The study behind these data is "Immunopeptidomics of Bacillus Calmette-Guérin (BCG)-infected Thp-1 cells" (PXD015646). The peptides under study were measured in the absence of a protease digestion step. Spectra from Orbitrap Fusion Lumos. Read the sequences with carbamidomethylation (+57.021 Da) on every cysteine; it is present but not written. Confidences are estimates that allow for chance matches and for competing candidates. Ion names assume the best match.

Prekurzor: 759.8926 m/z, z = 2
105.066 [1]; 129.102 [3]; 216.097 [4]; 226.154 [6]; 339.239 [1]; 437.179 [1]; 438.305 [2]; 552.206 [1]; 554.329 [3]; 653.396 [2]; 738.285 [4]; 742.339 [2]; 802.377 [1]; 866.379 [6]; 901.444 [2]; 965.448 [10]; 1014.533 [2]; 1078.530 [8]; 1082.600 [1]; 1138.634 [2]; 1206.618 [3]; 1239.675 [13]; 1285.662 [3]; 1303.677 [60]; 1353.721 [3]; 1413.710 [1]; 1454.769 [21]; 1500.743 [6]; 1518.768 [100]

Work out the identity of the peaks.
437.18 is y3 | 552.21 is y4 | 738.29 is y5 | 866.38 is y6 | 965.45 is y7 | 1078.53 is y8 | 1206.62 is y9 | 1303.68 is y10 | 216.10 is b2 | 554.33 is b5 | 653.40 is b6 | 1082.60 is b9 | 1353.72 is b11 | 802.38 is y6-CH4SO | 901.44 is y7-CH4SO | 1014.53 is y8-CH4SO | 1239.68 is y10-CH4SO | 1285.66 is y10-H2O | 1518.77 is precursor | 226.15 is internal PK | 339.24 is internal PKI | 438.31 is internal PKIV

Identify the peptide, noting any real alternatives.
{"SQPKIVKWDRDM[+15.9949]": "almost certain"}

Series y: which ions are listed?
y3, y4, y5, y6, y7, y8, y9 and y10.

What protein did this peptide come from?
Beta-2-microglobulin (B2M, P61769, Homo sapiens), residues 108 to 119.

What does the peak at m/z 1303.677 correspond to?
The ion y10 gives the peak at m/z 1303.677; it corresponds to the last 10 residues (PKIVKWDRDM), charge 1+.

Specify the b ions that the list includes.
b2, b5, b6, b9 and b11.